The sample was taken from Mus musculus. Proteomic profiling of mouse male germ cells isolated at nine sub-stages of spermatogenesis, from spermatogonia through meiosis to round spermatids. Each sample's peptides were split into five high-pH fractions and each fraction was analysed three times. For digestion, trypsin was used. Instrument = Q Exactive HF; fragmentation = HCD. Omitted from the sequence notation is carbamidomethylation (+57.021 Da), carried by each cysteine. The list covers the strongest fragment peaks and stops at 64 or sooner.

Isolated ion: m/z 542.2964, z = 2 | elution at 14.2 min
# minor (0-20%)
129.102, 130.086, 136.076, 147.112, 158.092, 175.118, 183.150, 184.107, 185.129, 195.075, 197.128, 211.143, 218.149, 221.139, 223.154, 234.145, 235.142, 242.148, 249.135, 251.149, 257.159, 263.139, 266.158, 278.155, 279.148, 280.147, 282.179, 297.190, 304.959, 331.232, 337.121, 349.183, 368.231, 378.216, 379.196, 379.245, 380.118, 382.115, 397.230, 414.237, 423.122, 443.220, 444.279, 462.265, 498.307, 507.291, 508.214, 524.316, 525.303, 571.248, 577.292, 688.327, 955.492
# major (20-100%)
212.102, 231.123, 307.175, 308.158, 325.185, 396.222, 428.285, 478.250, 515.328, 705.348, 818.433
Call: KHLQDLSSR, 0.99
Modifications: none
Chemical formula: C45H78N16O15
Calculated monoisotopic mass: 1082.5833 Da
Explained intensity: 21%
Source protein: Alpha-2-macroglobulin receptor-associated protein (Lrpap1, P55302)
Position in protein: 343-351
Neutral mass: 1082.578 Da
Fragment annotation:
| m/z | ion |
|---|---|
| 158.092 | y1-NH3 |
| 175.118 | y1 |
| 249.135 | b2-NH3 |
| 266.158 | b2 |
| 280.147 | y5-H2O^2 |
| 349.183 | y3 |
| 379.245 | b3 |
| 462.265 | y4 |
| 478.250 | y8^2 |
| 577.292 | y5 |
| 688.327 | y6-NH3 |
| 705.348 | y6 |
| 818.433 | y7 |
| 955.492 | y8 |